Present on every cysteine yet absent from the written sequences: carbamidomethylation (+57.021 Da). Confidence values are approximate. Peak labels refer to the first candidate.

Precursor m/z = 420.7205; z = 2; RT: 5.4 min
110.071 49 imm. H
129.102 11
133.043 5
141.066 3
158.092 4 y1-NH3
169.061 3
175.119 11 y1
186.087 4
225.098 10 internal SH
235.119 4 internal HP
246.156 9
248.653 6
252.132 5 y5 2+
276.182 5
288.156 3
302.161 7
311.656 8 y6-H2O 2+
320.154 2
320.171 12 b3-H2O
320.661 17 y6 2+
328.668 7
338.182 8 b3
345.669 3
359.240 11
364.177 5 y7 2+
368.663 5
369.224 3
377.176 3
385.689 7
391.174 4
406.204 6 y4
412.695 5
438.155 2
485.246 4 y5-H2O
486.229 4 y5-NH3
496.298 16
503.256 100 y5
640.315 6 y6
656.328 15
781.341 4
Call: LSHPSSGR, probability 99%
Elemental formula: C34H57N13O12 | Bonds covered: 5 of 7 | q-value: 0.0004 | Protein: Alpha-protein kinase 3 (ALPK3, Q96L96) | Location: 54-61

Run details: The sample material stems from Homo sapiens. The sample: material: right atrium biopsy; clinical group: mitral valve regurgitation; fraction: 10. Protease used: trypsin. Acquired on Q Exactive with HCD.